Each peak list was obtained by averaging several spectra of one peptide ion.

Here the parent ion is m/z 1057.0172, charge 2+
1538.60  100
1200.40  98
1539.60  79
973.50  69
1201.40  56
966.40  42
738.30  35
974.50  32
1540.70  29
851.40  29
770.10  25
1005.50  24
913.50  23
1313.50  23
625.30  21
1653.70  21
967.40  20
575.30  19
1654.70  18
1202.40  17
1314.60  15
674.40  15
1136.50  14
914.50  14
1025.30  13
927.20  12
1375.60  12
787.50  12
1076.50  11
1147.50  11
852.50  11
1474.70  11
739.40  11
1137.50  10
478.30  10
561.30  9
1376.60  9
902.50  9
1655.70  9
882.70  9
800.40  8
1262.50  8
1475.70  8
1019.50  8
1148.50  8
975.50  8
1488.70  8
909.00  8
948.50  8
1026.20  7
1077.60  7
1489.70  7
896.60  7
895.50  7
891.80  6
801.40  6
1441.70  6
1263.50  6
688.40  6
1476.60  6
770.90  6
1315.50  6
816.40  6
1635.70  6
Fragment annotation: 478.30 = y4 | 575.30 = b5 | 625.30 = y5 | 738.30 = y6 | 739.40 = y6 isotope | 770.10 = y13 2+ | 800.40 = b7 | 851.40 = y7 | 852.50 = y7 isotope | 895.50 = b8-H2O | 896.60 = b8-NH3 | 913.50 = b8 | 914.50 = b8 isotope | 927.20 = y16 2+ | 948.50 = y8-H2O | 966.40 = y8 | 967.40 = y8 isotope | 1019.50 = y9-H2O | 1076.50 = b9 | 1077.60 = b9 isotope | 1147.50 = b10 | 1148.50 = b10 isotope | 1200.40 = y10 | 1201.40 = y10 isotope | 1262.50 = b11 | 1263.50 = b11 isotope | 1313.50 = y11 | 1314.60 = y11 isotope | 1375.60 = b12 | 1376.60 = b12 isotope | 1441.70 = y12 | 1488.70 = b13 | 1489.70 = b13 isotope | 1538.60 = y13 | 1539.60 = y13 isotope | 1653.70 = y14 | 1654.70 = y14 isotope
Suggested sequence: LFAQDPQLYADIIM(ox)SSER
Match confidence: 99%
Modified residues: oxidation on M14; Calculated monoisotopic mass: 2112.0198 Da; Explained intensity: 69%; Bonds covered: 12 of 17; Order taken from the database: L1-F2, A3-Q4, S15-R18

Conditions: Source species: Escherichia coli. The experiment used CID for fragmentation. Fragments were measured at unit resolution, so match them within 0.5 m/z.